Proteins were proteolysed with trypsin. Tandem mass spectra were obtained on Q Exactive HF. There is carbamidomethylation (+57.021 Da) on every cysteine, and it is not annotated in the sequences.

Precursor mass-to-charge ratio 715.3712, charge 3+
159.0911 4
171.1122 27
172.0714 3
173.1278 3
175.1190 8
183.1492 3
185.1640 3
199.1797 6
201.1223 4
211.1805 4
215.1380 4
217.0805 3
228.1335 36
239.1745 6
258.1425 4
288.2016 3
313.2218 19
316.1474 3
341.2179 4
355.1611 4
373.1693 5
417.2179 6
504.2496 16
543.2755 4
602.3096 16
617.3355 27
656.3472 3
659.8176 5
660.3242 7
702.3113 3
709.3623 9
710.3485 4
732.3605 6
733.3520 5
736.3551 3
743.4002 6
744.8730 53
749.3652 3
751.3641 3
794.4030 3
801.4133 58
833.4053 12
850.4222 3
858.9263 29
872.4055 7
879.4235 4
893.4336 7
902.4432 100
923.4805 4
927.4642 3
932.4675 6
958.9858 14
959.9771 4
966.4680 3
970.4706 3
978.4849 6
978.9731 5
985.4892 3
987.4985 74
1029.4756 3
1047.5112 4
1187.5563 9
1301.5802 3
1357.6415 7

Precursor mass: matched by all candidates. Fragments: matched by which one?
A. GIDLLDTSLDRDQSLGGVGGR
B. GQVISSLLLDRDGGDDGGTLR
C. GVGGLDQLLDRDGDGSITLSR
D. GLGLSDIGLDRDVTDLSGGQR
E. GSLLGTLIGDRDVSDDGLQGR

Choice D, GLGLSDIGLDRDVTDLSGGQR.

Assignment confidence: 99%
Peak assignments:
171.1122 → b2
173.1278 → int. LS-CO
175.1190 → y1
201.1223 → int. LS
217.0805 → int. TD
228.1335 → b3
258.1425 → int. GLS
313.2218 → a4
316.1474 → int. LSD
341.2179 → b4
373.1693 → int. GLSD
417.2179 → y4
504.2496 → y5
543.2755 → b6
602.3096 → y11++
617.3355 → y6
656.3472 → b13++
659.8176 → y12++
660.3242 → y12++ 13C
709.3623 → prec-H2O+++
732.3605 → y7
736.3551 → y14-NH3++
744.8730 → y14++
801.4133 → y15++
833.4053 → y8
850.4222 → y16-NH3++
858.9263 → y16++
893.4336 → y17-H2O++
902.4432 → y17++
923.4805 → b10-H2O
932.4675 → y9
958.9858 → y18++
978.4849 → y19-H2O++
978.9731 → y19-NH3++
985.4892 → b20++
987.4985 → y19++
1047.5112 → y10